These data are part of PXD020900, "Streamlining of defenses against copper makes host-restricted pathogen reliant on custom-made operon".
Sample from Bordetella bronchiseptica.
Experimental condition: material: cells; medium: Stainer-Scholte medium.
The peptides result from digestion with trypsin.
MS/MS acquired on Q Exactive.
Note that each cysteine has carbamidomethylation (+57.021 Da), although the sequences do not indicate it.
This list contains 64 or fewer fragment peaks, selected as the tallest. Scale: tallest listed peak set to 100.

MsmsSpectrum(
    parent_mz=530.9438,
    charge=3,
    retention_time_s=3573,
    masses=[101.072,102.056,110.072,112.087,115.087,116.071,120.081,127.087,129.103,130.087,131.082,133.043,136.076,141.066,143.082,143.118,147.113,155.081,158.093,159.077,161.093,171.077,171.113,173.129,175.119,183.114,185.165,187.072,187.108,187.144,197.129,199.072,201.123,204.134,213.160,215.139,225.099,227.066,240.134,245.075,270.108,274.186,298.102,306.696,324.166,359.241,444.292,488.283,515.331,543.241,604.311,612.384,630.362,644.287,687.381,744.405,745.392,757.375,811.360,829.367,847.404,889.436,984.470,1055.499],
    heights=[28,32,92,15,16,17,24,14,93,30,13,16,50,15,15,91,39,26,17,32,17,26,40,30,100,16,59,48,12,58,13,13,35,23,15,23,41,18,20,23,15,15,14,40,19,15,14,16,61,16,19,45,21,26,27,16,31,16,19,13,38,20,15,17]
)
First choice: VLSHVAHCGGEIGVR
Estimated probability: 99%
Alternative assignments: none close
PTMs: only the fixed ones
Chemical formula: C67H111N23O20S
Calculated mass: 1589.8096 Da
Precursor mass error: -0.0 ppm
Bonds covered: 9 of 14
Source protein: Transcriptional regulator, IclR family, C-terminal domain protein (L490_0393, A0ABR4R7K8)
Matched peaks: y1 (175.119); immonium H (110.072); a2 (185.165); y8 (847.404); immonium E (102.056); y7 (687.381); y6 (630.362); int. SHV (324.166); y1-NH3 (158.093); y10 (1055.499); b7 (744.405); immonium C(cam) (133.043); y2 (274.186); b2 (213.160); y9 (984.470); immonium R-NH3 (112.087); y4 (444.292)